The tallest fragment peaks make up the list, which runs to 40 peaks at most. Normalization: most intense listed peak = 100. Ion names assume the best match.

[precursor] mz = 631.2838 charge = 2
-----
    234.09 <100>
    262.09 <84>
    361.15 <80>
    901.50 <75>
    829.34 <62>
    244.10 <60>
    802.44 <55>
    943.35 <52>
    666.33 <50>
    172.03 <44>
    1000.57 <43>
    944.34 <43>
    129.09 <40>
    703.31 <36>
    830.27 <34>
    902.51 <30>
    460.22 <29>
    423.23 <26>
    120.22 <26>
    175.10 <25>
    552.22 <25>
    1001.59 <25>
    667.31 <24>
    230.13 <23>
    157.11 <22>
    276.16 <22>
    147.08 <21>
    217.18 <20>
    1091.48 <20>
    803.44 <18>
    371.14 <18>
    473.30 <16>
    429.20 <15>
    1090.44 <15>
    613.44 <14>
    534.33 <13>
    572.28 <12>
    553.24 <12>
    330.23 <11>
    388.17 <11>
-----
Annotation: y1 (175.10), y2 (276.16), y3 (423.23), y4 (552.22), y5 (666.33), y6 (829.34), y7 (943.35), y8 (1090.44), b2 (172.03), y1-H2O (157.11), y4-H2O (534.33), Imm-F (120.22), y4+i (553.24), y5+i (667.31), y6+i (830.27)
Match: GNFNYNEFTR [very high, 99%]
Modified residues: none
Monoisotopic mass: 1260.5523 Da
Mass error: +0.6 ppm
Intensity explained: 33%
Backbone bonds with an ion: 8 of 9

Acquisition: Taxonomy: Xenopus laevis. Proteins were cut into peptides with trypsin. MS instrument: Orbitrap Fusion | fragmentation: HCD. Fragment tolerance: 0.5 m/z.